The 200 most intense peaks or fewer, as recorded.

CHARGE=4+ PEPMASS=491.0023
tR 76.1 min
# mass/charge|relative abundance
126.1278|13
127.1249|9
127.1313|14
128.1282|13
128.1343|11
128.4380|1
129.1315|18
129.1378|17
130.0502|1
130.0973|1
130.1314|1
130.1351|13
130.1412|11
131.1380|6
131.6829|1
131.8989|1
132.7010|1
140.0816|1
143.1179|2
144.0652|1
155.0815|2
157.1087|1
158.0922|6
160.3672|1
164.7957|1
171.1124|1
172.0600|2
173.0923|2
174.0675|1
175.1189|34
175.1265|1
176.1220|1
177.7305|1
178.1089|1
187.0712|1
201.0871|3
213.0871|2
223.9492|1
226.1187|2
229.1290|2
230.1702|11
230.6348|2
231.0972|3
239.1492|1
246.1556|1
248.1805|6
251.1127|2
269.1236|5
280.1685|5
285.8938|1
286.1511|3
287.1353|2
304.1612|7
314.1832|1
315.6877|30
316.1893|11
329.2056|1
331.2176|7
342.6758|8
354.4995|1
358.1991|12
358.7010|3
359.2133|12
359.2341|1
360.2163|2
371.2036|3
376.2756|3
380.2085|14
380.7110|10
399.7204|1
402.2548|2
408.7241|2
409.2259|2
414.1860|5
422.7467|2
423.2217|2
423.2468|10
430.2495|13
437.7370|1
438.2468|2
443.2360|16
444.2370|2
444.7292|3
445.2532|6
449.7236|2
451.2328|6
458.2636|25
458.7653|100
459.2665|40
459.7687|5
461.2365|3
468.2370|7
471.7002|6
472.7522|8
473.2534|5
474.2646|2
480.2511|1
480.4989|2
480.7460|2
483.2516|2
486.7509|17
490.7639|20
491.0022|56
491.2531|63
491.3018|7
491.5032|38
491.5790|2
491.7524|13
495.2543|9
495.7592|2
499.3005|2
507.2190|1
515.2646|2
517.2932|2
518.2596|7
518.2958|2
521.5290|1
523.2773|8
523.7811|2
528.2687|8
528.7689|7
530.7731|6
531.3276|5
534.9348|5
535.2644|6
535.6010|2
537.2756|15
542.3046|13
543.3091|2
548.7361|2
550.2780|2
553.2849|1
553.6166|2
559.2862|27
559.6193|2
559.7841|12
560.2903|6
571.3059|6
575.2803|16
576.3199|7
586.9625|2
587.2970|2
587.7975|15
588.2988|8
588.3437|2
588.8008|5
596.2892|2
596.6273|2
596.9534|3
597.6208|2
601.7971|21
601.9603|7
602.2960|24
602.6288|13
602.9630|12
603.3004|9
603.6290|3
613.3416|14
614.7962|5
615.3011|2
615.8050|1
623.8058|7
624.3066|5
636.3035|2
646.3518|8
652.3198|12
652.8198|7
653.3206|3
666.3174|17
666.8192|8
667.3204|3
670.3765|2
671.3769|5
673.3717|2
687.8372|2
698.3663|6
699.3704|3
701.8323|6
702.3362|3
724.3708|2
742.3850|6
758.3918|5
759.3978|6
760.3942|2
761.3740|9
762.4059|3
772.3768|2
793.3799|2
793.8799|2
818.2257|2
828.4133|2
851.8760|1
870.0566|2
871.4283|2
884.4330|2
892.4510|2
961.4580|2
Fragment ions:
175.1189  y1+
304.1612  y2+
230.6348  y3++
280.1685  y4++
315.6877  y5++
380.2085  y6++
444.7292  y7++
495.2543  y8++
530.7731  y9++
623.8058  y11++
468.2370  y12+++
534.9348  y14+++
359.2133  b1+
430.2495  b2+
559.2862  b3+
358.1991  b4++
451.2328  b6++
486.7509  b7++
537.2756  b8++
601.7971  b9++
666.3174  b10++
701.8323  b11++
553.2849  b13+++
596.2892  b14+++
157.1087  y1-H2O+
158.0922  y1-NH3+
286.1511  y2-H2O+
287.1353  y2-NH3+
443.2360  y3-NH3+
542.3046  y4-NH3+
613.3416  y5-NH3+
742.3850  y6-NH3+
371.2036  y6-H2O++
871.4283  y7-NH3+
550.2780  y10-H2O++
614.7962  y11-H2O++
793.3799  y14-NH3++
698.3663  b4-NH3+
884.4330  b6-NH3+
528.2687  b8-H2O++
331.2176  a1+
402.2548  a2+
491.0022  precursor++++
143.1179  internal AV-CO
155.0815  internal AT-H2O
171.1124  internal AV
173.0923  internal AT
187.0712  internal EG
201.0871  internal AE
213.0871  internal TE-H2O
231.0972  internal TE
230.1702  intact tag
126.1278  tag reporter
127.1249  tag reporter
127.1313  tag reporter
128.1282  tag reporter
128.1343  tag reporter
129.1315  tag reporter
129.1378  tag reporter
130.1314  tag reporter
130.1351  tag reporter
130.1412  tag reporter
131.1380  tag reporter
176.1220  y1+ 13C
316.1893  y5++ 13C
358.7010  b4++ 13C
360.2163  b1+ 13C
380.7110  y6++ 13C
444.2370  y3-NH3+ 13C
491.2531  precursor++++ 13C
491.5032  precursor++++ 13C2
491.7524  precursor++++ 13C3
495.7592  y8++ 13C
528.7689  b8-H2O++ 13C
535.2644  y14+++ 13C
535.6010  y14+++ 13C2
543.3091  y4-NH3+ 13C
553.6166  b13+++ 13C
560.2903  b3+ 13C
596.6273  b14+++ 13C
602.2960  b9++ 13C
615.3011  y11-H2O++ 13C
615.8050  y11-H2O++ 13C2
624.3066  y11++ 13C
666.8192  b10++ 13C
667.3204  b10++ 13C2
699.3704  b4-NH3+ 13C
702.3362  b11++ 13C
793.8799  y14-NH3++ 13C
Ranking:
1. [TMT6plex]-EAEREGATEEAVRER: confident, 99%
Calculated mass: 1959.9813 Da
Cleavages seen: 13 of 14
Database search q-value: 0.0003
Neutral mass: 1959.980 Da
Order not shown by the fragments: E5-G6

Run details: Sampled organism(s): Homo sapiens. Sample conditions: material: lung tissue; clinical group: never-smoker lung adenocarcinoma without EGFR or ALK alteration; extract: tryptic peptides, high-pH reversed-phase fraction, global proteome; fraction: 11. Digest: trypsin. How were the spectra acquired? On Q Exactive, using HCD.